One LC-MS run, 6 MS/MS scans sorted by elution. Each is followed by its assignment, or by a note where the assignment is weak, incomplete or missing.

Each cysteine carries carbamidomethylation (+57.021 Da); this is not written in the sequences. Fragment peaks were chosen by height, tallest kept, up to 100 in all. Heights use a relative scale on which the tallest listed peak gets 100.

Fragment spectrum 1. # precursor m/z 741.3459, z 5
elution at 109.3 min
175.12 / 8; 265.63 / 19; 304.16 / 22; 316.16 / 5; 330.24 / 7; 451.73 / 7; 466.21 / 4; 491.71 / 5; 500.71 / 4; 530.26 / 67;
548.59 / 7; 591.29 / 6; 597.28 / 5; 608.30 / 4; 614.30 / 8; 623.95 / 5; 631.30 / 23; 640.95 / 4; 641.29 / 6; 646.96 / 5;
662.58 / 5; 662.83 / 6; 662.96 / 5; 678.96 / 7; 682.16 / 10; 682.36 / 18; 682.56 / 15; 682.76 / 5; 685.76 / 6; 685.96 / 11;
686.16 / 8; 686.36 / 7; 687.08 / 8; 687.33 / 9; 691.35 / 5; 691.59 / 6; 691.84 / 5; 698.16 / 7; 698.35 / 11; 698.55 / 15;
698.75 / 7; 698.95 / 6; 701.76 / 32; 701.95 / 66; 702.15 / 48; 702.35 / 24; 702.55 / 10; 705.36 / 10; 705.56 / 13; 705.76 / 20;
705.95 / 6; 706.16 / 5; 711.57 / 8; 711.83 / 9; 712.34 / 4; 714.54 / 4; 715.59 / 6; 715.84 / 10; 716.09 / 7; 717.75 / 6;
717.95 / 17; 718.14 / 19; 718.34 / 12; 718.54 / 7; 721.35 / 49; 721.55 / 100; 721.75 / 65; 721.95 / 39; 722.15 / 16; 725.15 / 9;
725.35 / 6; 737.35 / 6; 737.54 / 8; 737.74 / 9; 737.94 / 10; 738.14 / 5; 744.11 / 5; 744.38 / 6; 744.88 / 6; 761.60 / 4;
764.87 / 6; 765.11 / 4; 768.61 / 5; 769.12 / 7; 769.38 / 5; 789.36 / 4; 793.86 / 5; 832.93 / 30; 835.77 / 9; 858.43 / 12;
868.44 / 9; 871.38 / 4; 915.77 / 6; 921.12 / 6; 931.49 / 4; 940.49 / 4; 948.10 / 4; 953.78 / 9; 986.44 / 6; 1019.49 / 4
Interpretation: no reliable match
Measured neutral mass: 3701.693 Da

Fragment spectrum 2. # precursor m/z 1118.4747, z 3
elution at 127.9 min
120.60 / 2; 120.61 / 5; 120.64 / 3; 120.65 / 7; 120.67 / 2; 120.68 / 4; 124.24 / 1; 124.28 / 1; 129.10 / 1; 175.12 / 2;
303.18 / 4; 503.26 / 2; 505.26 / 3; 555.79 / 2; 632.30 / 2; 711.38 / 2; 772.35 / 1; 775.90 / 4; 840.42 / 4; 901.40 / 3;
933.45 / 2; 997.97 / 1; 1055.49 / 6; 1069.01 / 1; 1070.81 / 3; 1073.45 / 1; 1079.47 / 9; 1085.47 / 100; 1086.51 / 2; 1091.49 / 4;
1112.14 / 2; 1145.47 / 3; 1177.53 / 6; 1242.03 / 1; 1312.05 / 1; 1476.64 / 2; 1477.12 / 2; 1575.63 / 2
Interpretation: unidentified
Measured neutral mass: 3352.402 Da

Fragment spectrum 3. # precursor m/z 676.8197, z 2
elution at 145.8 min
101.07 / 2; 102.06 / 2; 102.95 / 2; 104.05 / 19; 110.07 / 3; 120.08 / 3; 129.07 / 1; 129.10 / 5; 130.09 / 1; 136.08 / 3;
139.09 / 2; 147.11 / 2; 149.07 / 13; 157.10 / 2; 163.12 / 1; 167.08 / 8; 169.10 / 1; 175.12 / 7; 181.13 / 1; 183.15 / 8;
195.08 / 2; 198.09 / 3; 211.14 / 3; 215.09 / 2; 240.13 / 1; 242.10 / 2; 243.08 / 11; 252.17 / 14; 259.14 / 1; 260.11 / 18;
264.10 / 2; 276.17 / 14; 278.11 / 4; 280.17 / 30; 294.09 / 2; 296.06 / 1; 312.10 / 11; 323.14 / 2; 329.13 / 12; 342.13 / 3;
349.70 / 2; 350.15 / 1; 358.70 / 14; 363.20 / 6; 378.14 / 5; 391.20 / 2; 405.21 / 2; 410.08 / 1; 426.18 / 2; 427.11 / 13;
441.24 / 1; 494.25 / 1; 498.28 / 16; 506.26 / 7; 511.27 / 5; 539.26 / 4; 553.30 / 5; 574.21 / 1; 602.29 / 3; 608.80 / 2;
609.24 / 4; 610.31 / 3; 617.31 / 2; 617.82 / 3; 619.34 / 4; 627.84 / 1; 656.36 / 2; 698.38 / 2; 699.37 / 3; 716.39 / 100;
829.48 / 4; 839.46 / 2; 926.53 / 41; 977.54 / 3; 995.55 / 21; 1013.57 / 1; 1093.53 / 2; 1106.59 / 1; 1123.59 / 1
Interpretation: no peptide assigned
Measured neutral mass: 1351.625 Da

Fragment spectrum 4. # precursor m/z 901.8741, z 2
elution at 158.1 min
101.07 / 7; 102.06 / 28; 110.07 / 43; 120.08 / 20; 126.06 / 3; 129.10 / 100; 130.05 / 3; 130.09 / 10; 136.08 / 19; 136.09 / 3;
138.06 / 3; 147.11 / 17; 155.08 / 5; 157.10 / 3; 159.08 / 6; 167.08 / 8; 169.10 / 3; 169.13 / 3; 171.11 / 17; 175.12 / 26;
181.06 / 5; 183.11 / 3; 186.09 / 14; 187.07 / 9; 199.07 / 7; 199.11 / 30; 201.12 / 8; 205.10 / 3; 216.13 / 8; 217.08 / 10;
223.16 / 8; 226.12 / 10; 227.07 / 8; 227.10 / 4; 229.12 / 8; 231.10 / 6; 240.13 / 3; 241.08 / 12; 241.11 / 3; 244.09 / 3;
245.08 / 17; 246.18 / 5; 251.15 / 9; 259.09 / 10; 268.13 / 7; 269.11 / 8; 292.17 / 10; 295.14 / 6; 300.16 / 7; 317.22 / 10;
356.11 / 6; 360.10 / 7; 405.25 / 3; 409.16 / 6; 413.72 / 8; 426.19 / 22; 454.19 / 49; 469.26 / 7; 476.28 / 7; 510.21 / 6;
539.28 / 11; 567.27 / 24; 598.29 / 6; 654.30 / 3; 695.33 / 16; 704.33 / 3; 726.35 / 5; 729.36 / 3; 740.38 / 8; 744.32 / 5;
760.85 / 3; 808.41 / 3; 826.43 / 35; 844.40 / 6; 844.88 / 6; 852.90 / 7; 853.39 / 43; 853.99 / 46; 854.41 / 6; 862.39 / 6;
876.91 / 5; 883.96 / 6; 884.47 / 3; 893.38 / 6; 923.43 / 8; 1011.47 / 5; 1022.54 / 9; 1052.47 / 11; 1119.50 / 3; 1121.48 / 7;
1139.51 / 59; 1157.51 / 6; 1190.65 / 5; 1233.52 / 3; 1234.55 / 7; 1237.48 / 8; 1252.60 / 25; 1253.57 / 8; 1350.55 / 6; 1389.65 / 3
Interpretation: unknown
Measured neutral mass: 1801.734 Da

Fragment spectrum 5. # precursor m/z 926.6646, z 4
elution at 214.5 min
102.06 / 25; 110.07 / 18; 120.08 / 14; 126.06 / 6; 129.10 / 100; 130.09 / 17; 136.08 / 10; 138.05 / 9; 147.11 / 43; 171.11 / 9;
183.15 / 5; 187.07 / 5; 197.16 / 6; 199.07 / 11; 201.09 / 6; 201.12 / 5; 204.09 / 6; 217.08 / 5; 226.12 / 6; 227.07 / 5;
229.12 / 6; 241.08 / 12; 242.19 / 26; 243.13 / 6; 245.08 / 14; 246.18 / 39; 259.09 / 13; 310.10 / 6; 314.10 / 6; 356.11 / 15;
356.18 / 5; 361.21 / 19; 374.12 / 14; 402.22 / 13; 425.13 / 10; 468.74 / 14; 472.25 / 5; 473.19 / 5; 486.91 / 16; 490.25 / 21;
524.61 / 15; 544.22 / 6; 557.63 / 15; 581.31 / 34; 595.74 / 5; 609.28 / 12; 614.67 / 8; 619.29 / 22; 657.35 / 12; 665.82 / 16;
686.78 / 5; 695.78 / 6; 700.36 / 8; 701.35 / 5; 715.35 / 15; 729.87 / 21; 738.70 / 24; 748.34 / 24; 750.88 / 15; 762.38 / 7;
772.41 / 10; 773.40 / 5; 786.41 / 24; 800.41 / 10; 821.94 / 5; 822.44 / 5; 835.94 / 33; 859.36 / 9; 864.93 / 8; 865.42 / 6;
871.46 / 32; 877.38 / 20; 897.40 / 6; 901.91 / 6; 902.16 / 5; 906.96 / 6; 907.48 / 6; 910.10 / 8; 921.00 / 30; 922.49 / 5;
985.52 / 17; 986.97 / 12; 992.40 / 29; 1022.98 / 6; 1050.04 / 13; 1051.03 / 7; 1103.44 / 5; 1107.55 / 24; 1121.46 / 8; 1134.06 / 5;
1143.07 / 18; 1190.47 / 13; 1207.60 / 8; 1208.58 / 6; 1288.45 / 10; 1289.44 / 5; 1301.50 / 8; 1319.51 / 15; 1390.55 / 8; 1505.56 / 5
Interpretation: no reliable match
Measured neutral mass: 3702.629 Da

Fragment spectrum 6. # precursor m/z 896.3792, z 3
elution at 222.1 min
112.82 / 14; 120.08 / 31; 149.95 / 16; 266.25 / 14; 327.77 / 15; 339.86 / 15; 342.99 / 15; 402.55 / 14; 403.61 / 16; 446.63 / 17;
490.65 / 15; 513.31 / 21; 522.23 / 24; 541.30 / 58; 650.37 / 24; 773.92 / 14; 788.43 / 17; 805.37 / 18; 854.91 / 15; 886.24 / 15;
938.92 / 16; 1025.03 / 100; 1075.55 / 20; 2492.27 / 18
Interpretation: no confident match
Measured neutral mass: 2686.116 Da

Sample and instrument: Biological source: Homo sapiens. Digestion protease: trypsin. Instrument: Q Exactive Plus, HCD.